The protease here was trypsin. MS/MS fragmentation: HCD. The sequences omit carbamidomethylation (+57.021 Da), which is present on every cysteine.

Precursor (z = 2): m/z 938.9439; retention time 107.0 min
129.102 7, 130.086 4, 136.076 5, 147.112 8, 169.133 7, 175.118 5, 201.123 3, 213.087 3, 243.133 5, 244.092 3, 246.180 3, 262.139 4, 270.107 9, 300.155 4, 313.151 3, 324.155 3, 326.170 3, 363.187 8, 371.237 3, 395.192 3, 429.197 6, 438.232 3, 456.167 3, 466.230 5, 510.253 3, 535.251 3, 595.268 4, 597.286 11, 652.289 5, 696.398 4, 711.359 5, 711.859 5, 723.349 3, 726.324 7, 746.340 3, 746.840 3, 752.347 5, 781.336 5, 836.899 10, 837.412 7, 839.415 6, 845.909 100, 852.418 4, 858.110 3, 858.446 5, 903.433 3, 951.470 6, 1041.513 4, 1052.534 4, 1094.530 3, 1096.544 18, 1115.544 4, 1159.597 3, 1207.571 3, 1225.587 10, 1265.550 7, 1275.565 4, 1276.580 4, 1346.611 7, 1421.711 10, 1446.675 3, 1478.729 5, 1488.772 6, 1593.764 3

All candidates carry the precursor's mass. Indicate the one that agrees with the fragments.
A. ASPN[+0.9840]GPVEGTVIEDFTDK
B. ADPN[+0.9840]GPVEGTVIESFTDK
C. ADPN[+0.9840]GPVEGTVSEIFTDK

Answer: B
b and y ions matched to peaks: 5 for A, 18 for B and 16 for C.

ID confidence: 0.99
Peak labels: 845.909 y16++, 1096.544 y10, 597.286 y5, 836.899 y16-H2O++, 1225.587 y11, 1421.711 y13, 270.107 internal PN[+0.9840]G, 147.112 y1, 363.187 y3, 129.102 y1-H2O, 837.412 y16-NH3++, 726.324 y6, 839.415 y7, 243.133 internal IE, 711.859 y13++ isotope, 466.230 internal PN[+0.9840]GPV, 652.289 b7, 711.359 y13++, 781.336 b8, 1478.729 y14, 595.268 internal PN[+0.9840]GPVE, 262.139 y2, 130.086 y1-NH3, 1593.764 y15, 326.170 internal PVE, 510.253 y4, 1207.571 y11-H2O, 201.123 internal TV, 903.433 y17++, 213.087 internal DP, 456.167 b5